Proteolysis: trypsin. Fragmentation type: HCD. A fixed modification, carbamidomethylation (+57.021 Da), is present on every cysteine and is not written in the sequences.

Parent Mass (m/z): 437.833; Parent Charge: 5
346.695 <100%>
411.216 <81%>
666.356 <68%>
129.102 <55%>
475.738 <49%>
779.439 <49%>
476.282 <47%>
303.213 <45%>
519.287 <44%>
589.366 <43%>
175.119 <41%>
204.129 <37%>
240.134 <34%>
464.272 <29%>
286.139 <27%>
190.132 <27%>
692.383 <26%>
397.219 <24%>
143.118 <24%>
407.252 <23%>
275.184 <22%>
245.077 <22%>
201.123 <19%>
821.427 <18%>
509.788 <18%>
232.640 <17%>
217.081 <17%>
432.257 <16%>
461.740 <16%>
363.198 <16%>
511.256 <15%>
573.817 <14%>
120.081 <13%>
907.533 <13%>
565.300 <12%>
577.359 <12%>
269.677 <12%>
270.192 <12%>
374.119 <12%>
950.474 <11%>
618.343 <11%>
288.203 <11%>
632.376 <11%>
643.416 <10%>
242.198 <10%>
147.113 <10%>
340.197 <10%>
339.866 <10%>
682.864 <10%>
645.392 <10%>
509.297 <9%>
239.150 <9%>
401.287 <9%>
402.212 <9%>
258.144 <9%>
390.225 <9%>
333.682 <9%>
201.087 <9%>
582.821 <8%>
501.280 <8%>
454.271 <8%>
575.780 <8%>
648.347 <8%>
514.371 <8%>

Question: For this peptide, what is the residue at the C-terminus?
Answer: Arginine, i.e. R.

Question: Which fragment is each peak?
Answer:
346.695: b6²⁺
411.216: b7²⁺
666.356: y5
475.738: b8²⁺
779.439: y6
303.213: y2
519.287: y4
175.119: y1
204.129: b3²⁺
240.134: EK-H2O internal
464.272: b4
286.139: GLD internal
692.383: b6
407.252: b3
245.077: DE internal
821.427: b7
509.788: y8-NH3²⁺
232.640: b4²⁺
217.081: SE internal
432.257: y3
511.256: b9²⁺
573.817: y9-H2O²⁺
120.081: immonium F
907.533: y7
577.359: b5
270.192: b2
374.119: DEE internal
950.474: b8
618.343: y10²⁺
242.198: a2
682.864: y11²⁺
509.297: y8-H2O²⁺
402.212: b7-H2O²⁺
258.144: EK internal
390.225: y6²⁺
333.682: y5²⁺
201.087: EA internal
582.821: y9²⁺
501.280: y4-H2O
454.271: y7²⁺
575.780: b10²⁺
648.347: y5-H2O

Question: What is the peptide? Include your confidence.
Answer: RLHGLDEEAEQKLFSEKR
Reliability: almost certain, 99%

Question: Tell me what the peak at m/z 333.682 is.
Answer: The ion y5²⁺ accounts for m/z 333.682: the last 5 residues (FSEKR), charge 2+.

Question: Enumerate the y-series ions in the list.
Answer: y1, y2, y3, y4, y5, y6, y7, y9, y10 and y11.

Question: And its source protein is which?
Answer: DNA replication licensing factor MCM4 (MCM4, P33991), residues 428 to 445.

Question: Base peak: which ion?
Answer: The m/z 346.695 peak is b6²⁺, meaning the first 6 residues (RLHGLD), charge 2+.